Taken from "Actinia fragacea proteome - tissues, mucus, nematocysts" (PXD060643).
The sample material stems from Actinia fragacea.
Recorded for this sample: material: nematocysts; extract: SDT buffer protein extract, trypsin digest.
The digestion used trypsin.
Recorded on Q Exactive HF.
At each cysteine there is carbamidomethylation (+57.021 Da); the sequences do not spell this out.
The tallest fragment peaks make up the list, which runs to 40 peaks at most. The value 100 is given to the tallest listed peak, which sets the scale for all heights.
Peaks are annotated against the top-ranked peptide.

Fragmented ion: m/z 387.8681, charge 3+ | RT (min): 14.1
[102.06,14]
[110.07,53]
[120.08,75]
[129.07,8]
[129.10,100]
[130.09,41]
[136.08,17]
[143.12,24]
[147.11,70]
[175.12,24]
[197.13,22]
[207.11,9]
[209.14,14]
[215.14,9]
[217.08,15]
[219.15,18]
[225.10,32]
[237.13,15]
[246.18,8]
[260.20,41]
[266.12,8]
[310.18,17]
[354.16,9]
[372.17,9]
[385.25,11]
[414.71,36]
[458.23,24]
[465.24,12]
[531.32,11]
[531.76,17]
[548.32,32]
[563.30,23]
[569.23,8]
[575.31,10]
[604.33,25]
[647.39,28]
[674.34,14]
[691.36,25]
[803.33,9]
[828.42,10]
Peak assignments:
129.10	y1-H2O
120.08	imm. F
147.11	y1
110.07	imm. H
130.09	y1-NH3
260.20	y2
414.71	y7++
225.10	int(SH)
691.36	y6
458.23	y8++
563.30	y5
219.15	a2
531.76	y9++
217.08	int(SE)
674.34	y6-NH3
102.06	imm. E
828.42	y7
372.17	int(FSH)
354.16	int(FSH-H2O)
266.12	int(HQ)
Top hit: VFSHQSSELK, probability 0.99
Chemical formula: C51H80N14O17 | Calculated monoisotopic mass: 1160.5826 Da | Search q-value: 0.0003 | Protein match: S-formylglutathione hydrolase (LOC116303122, A0A6P8IPS6) | Location: 18-27 | Neutral mass: 1160.582 Da